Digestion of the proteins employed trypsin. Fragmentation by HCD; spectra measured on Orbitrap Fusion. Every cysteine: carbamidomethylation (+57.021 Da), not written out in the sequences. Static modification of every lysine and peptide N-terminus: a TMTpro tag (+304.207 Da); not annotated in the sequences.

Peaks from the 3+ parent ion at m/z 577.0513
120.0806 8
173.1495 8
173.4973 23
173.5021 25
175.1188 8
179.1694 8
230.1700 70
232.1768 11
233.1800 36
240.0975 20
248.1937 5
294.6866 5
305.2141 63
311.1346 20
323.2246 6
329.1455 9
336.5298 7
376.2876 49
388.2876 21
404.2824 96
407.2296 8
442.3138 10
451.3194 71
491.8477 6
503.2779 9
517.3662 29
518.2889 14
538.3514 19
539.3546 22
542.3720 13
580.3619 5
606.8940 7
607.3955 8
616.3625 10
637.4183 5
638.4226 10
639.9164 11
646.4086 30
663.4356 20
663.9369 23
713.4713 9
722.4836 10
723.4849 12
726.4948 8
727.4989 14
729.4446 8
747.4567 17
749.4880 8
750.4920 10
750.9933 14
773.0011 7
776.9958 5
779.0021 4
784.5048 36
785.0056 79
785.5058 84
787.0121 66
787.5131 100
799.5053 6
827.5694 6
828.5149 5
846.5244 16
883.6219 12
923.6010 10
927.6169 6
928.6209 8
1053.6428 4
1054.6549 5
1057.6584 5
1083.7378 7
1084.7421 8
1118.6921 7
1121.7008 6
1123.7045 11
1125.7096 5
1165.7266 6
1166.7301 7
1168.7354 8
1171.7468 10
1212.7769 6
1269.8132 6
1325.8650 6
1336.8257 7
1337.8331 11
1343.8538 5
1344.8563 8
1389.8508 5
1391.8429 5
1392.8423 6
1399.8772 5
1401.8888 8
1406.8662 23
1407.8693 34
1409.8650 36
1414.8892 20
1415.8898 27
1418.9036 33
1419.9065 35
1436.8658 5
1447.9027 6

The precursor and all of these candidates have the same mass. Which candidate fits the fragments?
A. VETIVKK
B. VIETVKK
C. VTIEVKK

Option B, VIETVKK. How many b and y ions does each candidate match? 10 for A, 16 for B and 10 for C.

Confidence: secure
Assigned peaks:
451.3194: y1
883.6219: y2
442.3138: y2^2
491.8477: y3^2
1083.7378: y4
542.3720: y4^2
1212.7769: y5
606.8940: y5^2
1325.8650: y6
663.4356: y6^2
404.2824: b1
517.3662: b2
646.4086: b3
747.4567: b4
846.5244: b5
639.9164: b6^2
729.4446: b4-18
828.5149: b5-18
376.2876: a1
305.2141: intact tag
607.3955: y5^2 13C
663.9369: y6^2 13C
1084.7421: y4 13C